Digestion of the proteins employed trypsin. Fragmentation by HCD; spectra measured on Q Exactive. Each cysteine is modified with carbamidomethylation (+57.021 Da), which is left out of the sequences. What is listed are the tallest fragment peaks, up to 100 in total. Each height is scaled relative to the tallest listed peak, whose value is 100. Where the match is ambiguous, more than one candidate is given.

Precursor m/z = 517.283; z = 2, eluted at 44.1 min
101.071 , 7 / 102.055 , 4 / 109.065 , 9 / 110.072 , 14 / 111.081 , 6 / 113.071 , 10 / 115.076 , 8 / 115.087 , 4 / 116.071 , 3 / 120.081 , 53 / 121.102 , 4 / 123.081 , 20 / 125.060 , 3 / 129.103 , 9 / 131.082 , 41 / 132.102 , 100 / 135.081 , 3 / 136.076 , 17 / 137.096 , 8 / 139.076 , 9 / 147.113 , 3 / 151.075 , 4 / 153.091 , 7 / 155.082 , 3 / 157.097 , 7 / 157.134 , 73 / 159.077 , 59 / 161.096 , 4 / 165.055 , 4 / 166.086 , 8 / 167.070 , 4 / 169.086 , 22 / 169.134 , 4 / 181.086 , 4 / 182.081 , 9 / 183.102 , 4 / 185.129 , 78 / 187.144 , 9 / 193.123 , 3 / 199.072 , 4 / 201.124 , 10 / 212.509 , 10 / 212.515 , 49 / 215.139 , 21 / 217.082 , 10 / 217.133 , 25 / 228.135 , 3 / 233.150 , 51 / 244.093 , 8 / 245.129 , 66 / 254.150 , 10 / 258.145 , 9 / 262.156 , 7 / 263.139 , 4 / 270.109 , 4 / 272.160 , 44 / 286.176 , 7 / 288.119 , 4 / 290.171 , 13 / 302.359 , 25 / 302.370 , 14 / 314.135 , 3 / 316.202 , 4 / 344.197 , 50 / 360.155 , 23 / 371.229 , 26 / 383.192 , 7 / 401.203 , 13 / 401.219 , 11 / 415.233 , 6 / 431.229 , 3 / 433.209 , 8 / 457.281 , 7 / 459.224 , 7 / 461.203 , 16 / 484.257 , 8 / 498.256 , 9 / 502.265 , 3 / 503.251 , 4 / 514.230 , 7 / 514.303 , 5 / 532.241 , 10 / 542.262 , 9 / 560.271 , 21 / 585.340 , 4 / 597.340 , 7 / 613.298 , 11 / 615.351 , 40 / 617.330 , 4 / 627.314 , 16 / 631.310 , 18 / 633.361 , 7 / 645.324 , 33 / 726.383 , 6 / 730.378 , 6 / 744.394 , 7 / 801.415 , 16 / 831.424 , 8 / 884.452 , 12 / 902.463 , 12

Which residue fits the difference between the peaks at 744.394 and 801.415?
Measured gap 57.021 versus residue mass 57.021: a match to glycine (G).

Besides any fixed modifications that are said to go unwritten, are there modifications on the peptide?
No.

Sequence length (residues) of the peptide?
It has 10 residues.

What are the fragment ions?
120.081 immonium F; 129.103 internal-VG-CO; 131.082 internal-GT-CO; 132.102 y1; 157.097 internal-VG; 157.134 a2; 159.077 internal-GT; 185.129 b2; 199.072 internal-TD-H2O; 215.139 y2-H2O; 217.082 internal-TD; 217.133 internal-PF-CO; 233.150 y2; 245.129 internal-PF; 258.145 internal-VGT; 270.109 internal-ATD-H2O; 272.160 y3-H2O; 286.176 b3; 288.119 internal-ATD; 290.171 y3; 314.135 internal-TDP; 344.197 internal-PFV; 360.155 internal-DPF; 371.229 y4-H2O; 383.192 b4-H2O; 401.203 b4; 401.219 internal-PFVG; 459.224 internal-DPFV; 461.203 internal-TDPF; 498.256 b5; 502.265 internal-PFVGT; 615.351 y6-H2O; 617.330 a6; 627.314 b6-H2O; 633.361 y6; 645.324 b6; 726.383 b7-H2O; 730.378 y7-H2O; 744.394 b7; 801.415 b8; 831.424 y8-H2O; 884.452 b9-H2O; 902.463 b9

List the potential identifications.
{"IATDPFVGTL": 0.99}

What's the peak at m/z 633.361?
At m/z 633.361: y6, corresponding to the last 6 residues (PFVGTL), charge 1+.